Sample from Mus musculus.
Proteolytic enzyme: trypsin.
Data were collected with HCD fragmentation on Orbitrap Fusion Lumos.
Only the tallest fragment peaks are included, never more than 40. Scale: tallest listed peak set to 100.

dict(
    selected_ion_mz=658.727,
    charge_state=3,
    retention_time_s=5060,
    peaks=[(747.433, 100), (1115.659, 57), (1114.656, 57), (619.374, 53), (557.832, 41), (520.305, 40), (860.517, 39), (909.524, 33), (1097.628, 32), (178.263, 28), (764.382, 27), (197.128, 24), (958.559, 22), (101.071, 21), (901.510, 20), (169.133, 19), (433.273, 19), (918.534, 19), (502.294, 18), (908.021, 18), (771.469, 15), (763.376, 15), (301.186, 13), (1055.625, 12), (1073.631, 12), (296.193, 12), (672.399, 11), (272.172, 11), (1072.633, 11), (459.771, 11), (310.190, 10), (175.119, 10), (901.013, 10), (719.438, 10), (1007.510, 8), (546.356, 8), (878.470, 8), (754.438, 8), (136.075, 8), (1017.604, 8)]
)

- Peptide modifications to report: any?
  Yes, the peptide has a TMTpro tag on the N-terminus.

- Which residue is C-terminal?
  Arginine [R].

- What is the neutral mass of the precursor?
  1973.159 Da = 3 × (m/z − 1.00728).

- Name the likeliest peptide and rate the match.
  (tmtpro)-QSVQIPVFVMIRPR - 99%

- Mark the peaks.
  101.071 Q immonium | 169.133 internal-PV-CO | 175.119 y1 | 197.128 internal-PV | 272.172 y2 | 433.273 b1 | 459.771 y7 2+ | 502.294 b2-H2O | 520.305 b2 | 557.832 y9 2+ | 619.374 b3 | 672.399 y5 | 719.438 a4 | 747.433 b4 | 754.438 y6-NH3 | 771.469 y6 | 860.517 b5 | 901.510 y7-NH3 | 918.534 y7 | 1017.604 y8 | 1097.628 y9-NH3 | 1114.656 y9 | 1115.659 y9 13C

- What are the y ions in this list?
  y1, y2, y5, y6, y7, y8 and y9.

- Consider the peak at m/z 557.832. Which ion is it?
  Ion: y9 2+. m/z: 557.832. Corresponds to the last 9 residues (PVFVMIRPR), charge 2+.